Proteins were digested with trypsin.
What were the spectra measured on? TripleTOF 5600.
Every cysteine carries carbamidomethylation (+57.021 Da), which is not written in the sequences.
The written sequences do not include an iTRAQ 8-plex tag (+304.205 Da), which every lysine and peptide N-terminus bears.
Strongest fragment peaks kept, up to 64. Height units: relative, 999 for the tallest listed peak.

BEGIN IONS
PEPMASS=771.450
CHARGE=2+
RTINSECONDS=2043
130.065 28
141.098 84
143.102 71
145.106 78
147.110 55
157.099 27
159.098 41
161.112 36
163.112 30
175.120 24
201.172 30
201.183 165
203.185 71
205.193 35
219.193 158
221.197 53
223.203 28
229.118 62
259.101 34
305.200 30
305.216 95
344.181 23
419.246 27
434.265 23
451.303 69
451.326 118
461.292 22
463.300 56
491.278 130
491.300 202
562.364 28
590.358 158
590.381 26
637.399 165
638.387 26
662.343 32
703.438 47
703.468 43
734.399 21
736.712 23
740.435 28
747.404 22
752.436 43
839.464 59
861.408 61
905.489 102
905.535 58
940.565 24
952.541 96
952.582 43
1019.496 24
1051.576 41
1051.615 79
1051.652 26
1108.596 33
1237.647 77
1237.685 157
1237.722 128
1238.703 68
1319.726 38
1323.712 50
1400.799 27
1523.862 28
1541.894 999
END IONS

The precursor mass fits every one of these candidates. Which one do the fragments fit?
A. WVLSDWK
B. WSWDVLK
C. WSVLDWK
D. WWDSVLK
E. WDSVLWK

A.

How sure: 99%
Fragment ions: y1 at 451.326, y2 at 637.399, y3 at 752.436, y4 at 839.464, y5 at 952.541, y6 at 1051.615, b1 at 491.300, b2 at 590.358, b3 at 703.438, b5 at 905.489, a1 at 463.300, a2 at 562.364, p at 1541.894, whole tag at 305.216